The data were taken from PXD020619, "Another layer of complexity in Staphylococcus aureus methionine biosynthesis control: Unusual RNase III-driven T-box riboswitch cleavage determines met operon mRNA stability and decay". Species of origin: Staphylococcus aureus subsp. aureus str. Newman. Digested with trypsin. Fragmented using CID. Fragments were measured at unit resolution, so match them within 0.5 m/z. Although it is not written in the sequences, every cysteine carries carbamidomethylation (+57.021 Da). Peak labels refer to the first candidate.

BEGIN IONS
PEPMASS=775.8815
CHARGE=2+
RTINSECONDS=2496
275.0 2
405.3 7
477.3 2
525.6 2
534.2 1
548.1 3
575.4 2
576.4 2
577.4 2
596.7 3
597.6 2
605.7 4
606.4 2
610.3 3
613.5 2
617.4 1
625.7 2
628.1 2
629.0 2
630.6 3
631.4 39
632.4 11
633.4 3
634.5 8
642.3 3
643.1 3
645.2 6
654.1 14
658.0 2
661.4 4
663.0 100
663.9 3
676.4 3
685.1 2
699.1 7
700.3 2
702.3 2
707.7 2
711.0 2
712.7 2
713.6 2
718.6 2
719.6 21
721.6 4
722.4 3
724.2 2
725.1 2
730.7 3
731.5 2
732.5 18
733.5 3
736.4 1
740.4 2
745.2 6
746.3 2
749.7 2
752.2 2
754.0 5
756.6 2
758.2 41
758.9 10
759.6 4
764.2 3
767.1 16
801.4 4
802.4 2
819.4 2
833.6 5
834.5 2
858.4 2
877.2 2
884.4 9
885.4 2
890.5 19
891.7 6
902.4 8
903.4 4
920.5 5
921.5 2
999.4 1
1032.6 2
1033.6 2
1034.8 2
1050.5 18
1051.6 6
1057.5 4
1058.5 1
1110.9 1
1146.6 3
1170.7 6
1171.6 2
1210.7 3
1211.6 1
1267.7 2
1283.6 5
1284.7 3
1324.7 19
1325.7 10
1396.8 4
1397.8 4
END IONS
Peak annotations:
663.0 → y12++
631.4 → y5+
719.6 → y13++
890.5 → y8+
1324.7 → y12+
1050.5 → y9+
732.5 → y6+
767.1 → prec-H2O++
654.1 → y12-H2O++
632.4 → y5+ isotope
1325.7 → y12+ isotope
634.5 → y11++
902.4 → b9-H2O+
405.3 → y3+
891.7 → y8+ isotope
1051.6 → y9+ isotope
920.5 → b9+
833.6 → y7+
1283.6 → b12+
1396.8 → b13+
903.4 → b9-H2O+ isotope
1397.8 → b13+ isotope
801.4 → b8-H2O+
661.4 → b6+
733.5 → y6+ isotope
1210.7 → y10+
1146.6 → b11+
1284.7 → b12+ isotope
921.5 → b9+ isotope
1033.6 → y9-NH3+
613.5 → y5-H2O+
1267.7 → y11+
819.4 → b8+
834.5 → y7+ isotope
802.4 → b8-H2O+ isotope
1211.6 → y10+ isotope
Likeliest peptide: LIGGCCGTTPEHIK[Label:13C(6)15N(2)], probability 99%
PTMs: a heavy SILAC label on K14; Formula: C58[13C]6H107N17[15N]2O21S2; Calculated mass: 1549.7472 Da; Precursor error: +0.8 ppm; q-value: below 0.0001; Protein: 5-methyltetrahydrofolate-homocysteine methyltransferase (metH, A0A0H3KAS5); Residues: 263-276; Measured neutral mass: 1549.748 Da